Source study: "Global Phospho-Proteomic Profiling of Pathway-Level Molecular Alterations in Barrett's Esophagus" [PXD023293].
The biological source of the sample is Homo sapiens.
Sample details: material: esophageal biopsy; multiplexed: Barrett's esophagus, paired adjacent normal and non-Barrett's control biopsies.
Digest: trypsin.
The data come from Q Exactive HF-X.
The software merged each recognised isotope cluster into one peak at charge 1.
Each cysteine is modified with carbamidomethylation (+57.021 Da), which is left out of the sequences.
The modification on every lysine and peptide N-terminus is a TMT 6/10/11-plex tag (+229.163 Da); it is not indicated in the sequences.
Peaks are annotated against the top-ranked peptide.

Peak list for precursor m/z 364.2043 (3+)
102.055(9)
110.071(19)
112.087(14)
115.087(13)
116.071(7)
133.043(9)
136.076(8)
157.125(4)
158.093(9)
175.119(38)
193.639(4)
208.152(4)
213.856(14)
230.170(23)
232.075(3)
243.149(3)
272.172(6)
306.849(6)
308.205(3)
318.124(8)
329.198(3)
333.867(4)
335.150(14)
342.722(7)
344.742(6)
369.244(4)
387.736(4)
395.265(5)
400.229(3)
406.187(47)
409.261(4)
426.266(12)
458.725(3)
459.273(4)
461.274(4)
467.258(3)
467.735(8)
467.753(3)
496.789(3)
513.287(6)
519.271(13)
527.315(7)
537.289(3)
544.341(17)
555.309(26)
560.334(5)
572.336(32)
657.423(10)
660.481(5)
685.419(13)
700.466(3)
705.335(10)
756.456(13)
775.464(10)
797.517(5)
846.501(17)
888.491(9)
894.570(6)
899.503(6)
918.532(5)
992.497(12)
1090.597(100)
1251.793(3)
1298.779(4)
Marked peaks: E immonium at 102.055, R-NH3 immonium at 112.087, C(cam) immonium at 133.043, y1-NH3 at 158.093, y1 at 175.119, b1(2+) at 193.639, tag ion at 230.170, y2-NH3 at 318.124, y2 at 335.150, y3 at 406.187, b2-NH3 at 426.266, y4 at 519.271, a3 at 544.341, b3-NH3 at 555.309, b3 at 572.336, a4 at 657.423, b4 at 685.419, y6 at 705.335, b5 at 756.456, prec at 1090.597
Peptide: RGEIACR - 0.99
Modifications: only the fixed ones; Formula: C41[13C]4H80N15[15N]O13S; Calculated monoisotopic mass: 1089.5916 Da; Error: -0.5 ppm; Explained intensity: 61%; Observed mass: 1089.591 Da; Peptide ends: one end was not made by the enzyme